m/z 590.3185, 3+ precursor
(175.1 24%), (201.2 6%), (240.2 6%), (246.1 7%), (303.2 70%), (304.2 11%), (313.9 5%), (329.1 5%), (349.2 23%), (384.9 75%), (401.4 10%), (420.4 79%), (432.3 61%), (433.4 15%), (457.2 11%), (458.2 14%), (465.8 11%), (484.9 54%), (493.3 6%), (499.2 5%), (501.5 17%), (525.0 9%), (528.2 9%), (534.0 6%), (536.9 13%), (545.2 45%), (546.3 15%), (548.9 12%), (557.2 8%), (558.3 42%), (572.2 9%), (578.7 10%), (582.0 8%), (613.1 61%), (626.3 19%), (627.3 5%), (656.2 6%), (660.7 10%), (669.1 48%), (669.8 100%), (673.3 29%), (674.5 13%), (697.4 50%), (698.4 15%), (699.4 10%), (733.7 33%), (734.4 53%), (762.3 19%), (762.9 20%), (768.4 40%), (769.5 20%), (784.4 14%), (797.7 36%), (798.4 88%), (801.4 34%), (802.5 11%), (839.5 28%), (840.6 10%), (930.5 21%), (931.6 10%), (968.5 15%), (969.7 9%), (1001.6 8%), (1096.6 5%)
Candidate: [+229.1629]-LDPAAAAEQQLEGAR
Confidence: 99%
Formula: C72[13C]4H126N21[15N]O26
Calculated mass: 1767.9318 Da
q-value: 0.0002
From protein: Small-subunit processome (PAPYR_8964, A0ABQ8UCZ9)
Neutral mass: 1767.934 Da
Order not fixed by the main ion series: L1-D2, P3-A4
Peak identities:
  669.8 b11(2+)
  420.4 b7(2+)
  384.9 b6(2+)
  303.2 y3
  613.1 b10(2+)
  432.3 y4
  484.9 b8(2+)
  734.4 b12(2+)
  697.4 b5
  545.2 y5
  768.4 b6
  797.7 b14(2+)
  801.4 y7
  673.3 y6
  839.5 b7
  175.1 y1
  349.2 b5(2+)
  930.5 y8
  769.5 b6 iso1
  762.9 b13(2+)
  626.3 b4
  501.5 y9(2+)
  433.4 y4 iso1
  698.4 b5 iso1
  546.3 y5 iso1
  968.5 b8
  784.4 y7-NH3
  458.2 b2
  674.5 y6 iso1
  536.9 y10(2+)
  548.9 b9(2+)
  465.8 y8(2+)
  802.5 y7 iso1
  401.4 y7(2+)
  840.6 b7 iso1
  931.6 y8 iso1
  572.2 y11(2+)
  969.7 b8 iso1
  1001.6 y9
  246.1 y2
  627.3 b4 iso1
  313.9 b4(2+)
  1096.6 b9

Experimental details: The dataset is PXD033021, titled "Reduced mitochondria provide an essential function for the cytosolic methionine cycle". Organism(s): Paratrimastix pyriformis. Recorded for this sample: material: cells; tmt channels: differential centrifugation subcellular fractions (LOPIT). Proteins were cut into peptides with trypsin. Run on Orbitrap Fusion, fragmented with CID. The fragment scans are low resolution (about ±0.5 m/z).